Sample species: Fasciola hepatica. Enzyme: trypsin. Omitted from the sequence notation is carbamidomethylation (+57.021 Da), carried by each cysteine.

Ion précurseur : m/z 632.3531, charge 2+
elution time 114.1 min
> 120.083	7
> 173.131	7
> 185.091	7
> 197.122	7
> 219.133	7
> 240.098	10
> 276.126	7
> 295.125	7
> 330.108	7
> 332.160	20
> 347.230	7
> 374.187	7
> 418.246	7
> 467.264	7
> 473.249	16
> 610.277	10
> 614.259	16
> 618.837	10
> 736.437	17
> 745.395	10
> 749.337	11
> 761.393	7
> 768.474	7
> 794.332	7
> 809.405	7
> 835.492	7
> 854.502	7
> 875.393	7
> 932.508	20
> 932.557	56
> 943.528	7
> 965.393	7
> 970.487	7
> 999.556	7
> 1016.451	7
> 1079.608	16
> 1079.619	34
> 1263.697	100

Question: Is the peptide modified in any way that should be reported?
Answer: No modifications to list.

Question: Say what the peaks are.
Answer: y3 +VTK 347.230, y6 +EFI 736.437, y7 +V 835.492, y7²⁺ 418.246, y8 +P 932.557, y9 +F 1079.619, b2 +SP 185.091, b3 +F 332.160, p 1263.697, Imm-F 120.083

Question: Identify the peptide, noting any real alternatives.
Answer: SPFPVEFIVTK
Posterior probability: 0.99

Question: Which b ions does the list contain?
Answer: b2 and b3.

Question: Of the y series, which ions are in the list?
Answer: y3, y6, y7, y8 and y9.

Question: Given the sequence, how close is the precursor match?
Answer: Calculated m/z 632.3528 implies an error of +0.5 ppm.

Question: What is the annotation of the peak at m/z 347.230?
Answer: m/z 347.230 is y3: the last 3 residues (VTK), charge 1+.